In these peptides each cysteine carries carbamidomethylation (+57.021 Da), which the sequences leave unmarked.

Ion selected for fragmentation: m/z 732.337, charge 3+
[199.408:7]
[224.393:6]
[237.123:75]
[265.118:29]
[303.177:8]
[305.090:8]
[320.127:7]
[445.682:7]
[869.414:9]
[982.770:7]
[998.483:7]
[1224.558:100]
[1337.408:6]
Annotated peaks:
  237.123 a2
  265.118 b2
  869.414 y7
  998.483 y8
  1224.558 y10
Peptide: TYAGAASSYVPEEDSNQHIR
Estimated confidence: 0.60

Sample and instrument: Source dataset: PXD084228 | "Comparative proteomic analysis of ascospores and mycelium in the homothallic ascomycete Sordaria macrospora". Origin (species): Sordaria macrospora. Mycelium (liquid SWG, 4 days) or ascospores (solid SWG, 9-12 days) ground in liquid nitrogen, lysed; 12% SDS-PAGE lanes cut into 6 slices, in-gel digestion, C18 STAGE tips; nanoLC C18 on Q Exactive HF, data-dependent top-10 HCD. Conditions of this sample: genotype: wild type; medium: SWG medium. Proteolytic enzyme: trypsin. How were the spectra acquired? On Q Exactive HF, using HCD.